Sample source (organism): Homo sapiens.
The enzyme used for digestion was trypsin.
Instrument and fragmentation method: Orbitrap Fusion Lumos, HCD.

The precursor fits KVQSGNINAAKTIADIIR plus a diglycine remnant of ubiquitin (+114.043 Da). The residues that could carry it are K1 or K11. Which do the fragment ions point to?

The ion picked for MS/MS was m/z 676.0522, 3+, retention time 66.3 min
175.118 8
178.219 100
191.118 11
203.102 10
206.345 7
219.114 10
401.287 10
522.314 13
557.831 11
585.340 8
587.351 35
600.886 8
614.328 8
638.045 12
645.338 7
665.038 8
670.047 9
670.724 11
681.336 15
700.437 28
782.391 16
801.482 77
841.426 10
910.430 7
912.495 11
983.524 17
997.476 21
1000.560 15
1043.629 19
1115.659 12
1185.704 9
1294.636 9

With the modification at K11, the peptide reads KVQSGNINAAK(gg)TIADIIR. K11 accounts for y8^2 at 522.314, b10 at 983.524 and y8 at 1043.629, which K1 cannot do.

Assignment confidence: very high
Peaks accounted for:
- y1, 175.12
- y3, 401.29
- y8^2, 522.31
- y9^2, 557.83
- y5, 587.35
- b6, 614.33
- precursor-H2O^3, 670.05
- y6, 700.44
- y7, 801.48
- b9, 912.50
- b10, 983.52
- y8, 1043.63
- y10, 1185.70